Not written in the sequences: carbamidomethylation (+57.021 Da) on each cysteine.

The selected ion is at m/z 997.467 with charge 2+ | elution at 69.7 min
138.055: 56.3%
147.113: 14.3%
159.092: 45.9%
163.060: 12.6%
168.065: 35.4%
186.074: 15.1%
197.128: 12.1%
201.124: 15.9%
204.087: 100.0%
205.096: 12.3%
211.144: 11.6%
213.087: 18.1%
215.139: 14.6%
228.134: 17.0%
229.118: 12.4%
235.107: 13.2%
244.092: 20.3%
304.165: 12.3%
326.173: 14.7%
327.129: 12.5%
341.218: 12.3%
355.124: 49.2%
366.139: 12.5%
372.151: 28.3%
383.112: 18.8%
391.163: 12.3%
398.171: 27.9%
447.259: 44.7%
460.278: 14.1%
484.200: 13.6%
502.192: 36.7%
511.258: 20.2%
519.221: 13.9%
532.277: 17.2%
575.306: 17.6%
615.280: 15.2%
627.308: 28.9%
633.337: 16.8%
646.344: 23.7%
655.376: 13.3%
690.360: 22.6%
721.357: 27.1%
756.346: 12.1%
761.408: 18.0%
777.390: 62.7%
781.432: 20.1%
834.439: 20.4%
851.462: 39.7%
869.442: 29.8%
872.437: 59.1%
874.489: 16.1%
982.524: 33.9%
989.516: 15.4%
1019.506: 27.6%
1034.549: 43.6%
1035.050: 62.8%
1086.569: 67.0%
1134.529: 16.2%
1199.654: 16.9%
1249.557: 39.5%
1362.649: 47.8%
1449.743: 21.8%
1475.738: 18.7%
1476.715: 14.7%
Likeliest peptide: QDQFLLDDFPEAGEIEK, probability 90%
PTMs: none | Formula: C89H132N20O32 | Calculated mass: 1992.9317 Da | Explained intensity: 27% | Bond coverage: 11 of 16 | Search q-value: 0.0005 | Stretches of unproven order: Q1-D2, P10-E11, G13-E16
Fragment matches:
y1+: 147.113
b2+: 244.092
b3-NH3+: 355.124
b3+: 372.151
internal-DQF: 391.163
b4-NH3+: 502.192
b4+: 519.221
y5+: 575.306
b5-NH3+: 615.280
y6+: 646.344
y8+: 872.437
y9+: 1019.506
y10+: 1134.529
y11+: 1249.557
y12+: 1362.649
y13+: 1475.738

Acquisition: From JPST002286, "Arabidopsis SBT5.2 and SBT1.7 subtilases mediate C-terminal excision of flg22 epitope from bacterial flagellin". Recorded for this sample: organism: Arabidopsis thaliana; strain: Columbia; material: leaf apoplastic fluid; genotype: wild type; extract: Lys-C/trypsin digest. Proteins were subjected to digestion with trypsin. Fragment spectra were generated by HCD and measured on Q Exactive.